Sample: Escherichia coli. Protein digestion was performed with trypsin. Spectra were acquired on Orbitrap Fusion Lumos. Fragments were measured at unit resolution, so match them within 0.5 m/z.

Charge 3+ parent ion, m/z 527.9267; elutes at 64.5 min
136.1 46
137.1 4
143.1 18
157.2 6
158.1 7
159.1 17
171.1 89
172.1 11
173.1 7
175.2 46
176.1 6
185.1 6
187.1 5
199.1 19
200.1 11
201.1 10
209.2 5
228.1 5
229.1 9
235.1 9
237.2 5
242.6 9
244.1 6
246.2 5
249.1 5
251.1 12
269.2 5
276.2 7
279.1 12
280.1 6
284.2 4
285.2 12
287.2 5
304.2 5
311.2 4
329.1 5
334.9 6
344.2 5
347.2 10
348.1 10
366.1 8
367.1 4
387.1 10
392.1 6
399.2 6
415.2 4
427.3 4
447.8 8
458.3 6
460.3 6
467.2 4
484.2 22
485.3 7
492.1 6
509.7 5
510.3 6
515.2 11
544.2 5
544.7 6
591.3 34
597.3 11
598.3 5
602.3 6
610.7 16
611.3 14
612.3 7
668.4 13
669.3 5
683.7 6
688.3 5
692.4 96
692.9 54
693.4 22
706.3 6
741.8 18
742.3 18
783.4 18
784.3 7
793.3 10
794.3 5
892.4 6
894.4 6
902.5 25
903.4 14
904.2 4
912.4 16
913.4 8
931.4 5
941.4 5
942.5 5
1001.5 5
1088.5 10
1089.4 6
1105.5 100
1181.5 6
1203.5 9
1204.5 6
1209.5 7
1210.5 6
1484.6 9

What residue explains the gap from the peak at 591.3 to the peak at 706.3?
The peaks are 115.0 apart, matching aspartate (D) with residue mass 115.0.

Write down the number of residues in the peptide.
Number of residues: 13.

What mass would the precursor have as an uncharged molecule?
1580.758 Da, found by subtracting 1.00728 from the m/z and multiplying the difference by 3.

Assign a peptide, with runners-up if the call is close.
VVYDSVGRDTWER
Reliability: 99%

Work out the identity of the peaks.
136.1 -> Imm-Y; 157.2 -> y1-H2O; 158.1 -> y1-NH3; 159.1 -> Imm-W; 171.1 -> a2; 175.2 -> y1; 199.1 -> b2; 304.2 -> y2; 344.2 -> b3-H2O; 509.7 -> y8^2; 591.3 -> y4; 610.7 -> y10^2; 688.3 -> y5-H2O; 692.4 -> y11^2; 706.3 -> y5; 741.8 -> y12^2; 902.5 -> y7-NH3; 903.4 -> y7-NH3 iso1; 1088.5 -> y9-NH3; 1089.4 -> y9-NH3 iso1; 1105.5 -> y9; 1203.5 -> y10-NH3; 1204.5 -> y10-NH3 iso1

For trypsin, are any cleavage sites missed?
Total missed: 1 (after R8).

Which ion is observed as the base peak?
Assignment for m/z 1105.5: y9, i.e. the last 9 residues (SVGRDTWER), charge 1+.